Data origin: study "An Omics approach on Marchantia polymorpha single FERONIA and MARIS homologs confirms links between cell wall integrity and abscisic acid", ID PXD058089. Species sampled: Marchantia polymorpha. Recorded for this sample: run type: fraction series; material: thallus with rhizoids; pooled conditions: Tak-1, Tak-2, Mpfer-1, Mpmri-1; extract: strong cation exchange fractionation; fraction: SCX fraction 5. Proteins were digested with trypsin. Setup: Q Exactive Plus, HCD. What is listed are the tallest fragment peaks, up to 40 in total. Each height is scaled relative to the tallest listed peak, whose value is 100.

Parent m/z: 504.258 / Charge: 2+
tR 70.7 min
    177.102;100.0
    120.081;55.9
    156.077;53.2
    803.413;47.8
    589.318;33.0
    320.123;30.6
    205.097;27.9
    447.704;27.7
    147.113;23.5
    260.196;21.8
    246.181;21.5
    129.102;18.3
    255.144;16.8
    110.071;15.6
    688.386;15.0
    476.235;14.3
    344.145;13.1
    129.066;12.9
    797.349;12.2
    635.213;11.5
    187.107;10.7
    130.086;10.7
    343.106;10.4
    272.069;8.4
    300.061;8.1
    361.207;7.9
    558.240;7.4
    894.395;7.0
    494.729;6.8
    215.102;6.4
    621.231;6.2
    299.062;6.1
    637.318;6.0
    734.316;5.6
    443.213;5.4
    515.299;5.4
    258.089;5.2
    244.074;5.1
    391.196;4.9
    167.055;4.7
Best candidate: GFDVIDDVK
Match probability: 0.99
Runners-up: none in contention
PTMs: none
Elemental formula: C45H70N10O16
Monoisotopic mass: 1006.4971 Da
Intensity explained: 62%
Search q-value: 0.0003
Source protein: Peroxidase (AXG93_4877s1230, A0A176WBV4)
Taxon: Marchantia polymorpha
Peak assignments: 177.102: a_2, 120.081: Imm-F, 803.413: y_7, 589.318: y_5, 320.123: b_3, 205.097: b_2, 147.113: y_1, 246.181: y_2, 129.102: y_1-H2O, 688.386: y_6, 476.235: y_4, 344.145: int. IDD, 187.107: int. DV-CO, 130.086: y_1-NH3, 361.207: y_3, 215.102: int. DV, 443.213: int. DVID